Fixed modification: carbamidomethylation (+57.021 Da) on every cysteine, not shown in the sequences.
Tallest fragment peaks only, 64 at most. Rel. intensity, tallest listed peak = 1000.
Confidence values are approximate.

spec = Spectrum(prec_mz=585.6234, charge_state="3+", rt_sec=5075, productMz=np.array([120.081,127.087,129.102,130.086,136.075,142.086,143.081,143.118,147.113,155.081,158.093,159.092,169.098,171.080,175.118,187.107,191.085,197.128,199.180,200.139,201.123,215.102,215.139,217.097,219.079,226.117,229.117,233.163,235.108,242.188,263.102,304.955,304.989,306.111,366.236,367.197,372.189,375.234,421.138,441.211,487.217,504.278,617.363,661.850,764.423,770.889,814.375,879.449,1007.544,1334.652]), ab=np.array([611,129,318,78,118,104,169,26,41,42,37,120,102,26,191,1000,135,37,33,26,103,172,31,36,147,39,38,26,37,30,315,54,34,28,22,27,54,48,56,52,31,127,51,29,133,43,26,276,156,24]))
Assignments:
  120.081 imm F
  158.093 y1-NH3
  175.118 y1
  187.107 a2
  191.085 SM-CO internal
  201.123 SI internal
  215.102 b2
  219.079 SM internal
  229.117 DL internal
  235.108 DF-CO internal
  242.188 LK internal
  263.102 DF internal
  306.111 SMS internal
  375.234 y3
  421.138 SMSD internal
  487.217 b9-H2O++
  504.278 y4
  617.363 y5
  661.850 y11++
  764.423 y6
  770.889 y13++
  879.449 y7
  1007.544 y8
First choice: DVSMSDLKDFLESIR (99%)
Calculated mass: 1753.8557 Da; Precursor error: -4.1 ppm; Share of listed intensity explained: 68%; Bond coverage: 9 of 14; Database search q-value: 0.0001; Precursor neutral mass: 1753.848 Da; Stretches of unproven order: D1-V2, S3-M4, S5-L7, S13-I14

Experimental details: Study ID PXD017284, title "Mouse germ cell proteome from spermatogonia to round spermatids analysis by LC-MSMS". The sample is from Mus musculus. Experimental condition: material: male germ cells; fraction: fraction 3. Enzyme: trypsin. Data were collected with HCD fragmentation on Q Exactive HF.